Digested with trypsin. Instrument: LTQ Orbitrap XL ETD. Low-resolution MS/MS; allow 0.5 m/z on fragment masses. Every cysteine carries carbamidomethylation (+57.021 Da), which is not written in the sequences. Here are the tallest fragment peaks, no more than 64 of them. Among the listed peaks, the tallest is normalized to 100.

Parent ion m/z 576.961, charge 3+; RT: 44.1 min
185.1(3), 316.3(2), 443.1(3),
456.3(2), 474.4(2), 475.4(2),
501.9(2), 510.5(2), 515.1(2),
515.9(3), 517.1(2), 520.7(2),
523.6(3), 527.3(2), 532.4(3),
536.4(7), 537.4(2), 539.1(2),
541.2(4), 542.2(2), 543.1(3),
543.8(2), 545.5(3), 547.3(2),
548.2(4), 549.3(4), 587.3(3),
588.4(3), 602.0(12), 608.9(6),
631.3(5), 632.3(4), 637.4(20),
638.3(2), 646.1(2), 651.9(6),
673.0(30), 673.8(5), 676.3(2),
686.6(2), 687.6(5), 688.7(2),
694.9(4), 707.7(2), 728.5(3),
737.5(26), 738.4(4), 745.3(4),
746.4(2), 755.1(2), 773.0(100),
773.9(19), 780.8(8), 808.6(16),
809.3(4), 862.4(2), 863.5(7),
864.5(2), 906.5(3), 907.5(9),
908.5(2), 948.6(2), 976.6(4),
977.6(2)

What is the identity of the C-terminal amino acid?
Residue: arginine (R).

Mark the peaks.
185.1,b2+
456.3,b5+
527.3,b6+
536.4,y9++
602.0,y10++
637.4,y11++
673.0,y12++
737.5,y13++
773.0,y14++
808.6,y15++

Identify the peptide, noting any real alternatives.
LAAEAAMADLESPQRR
Confidence: secure, 99%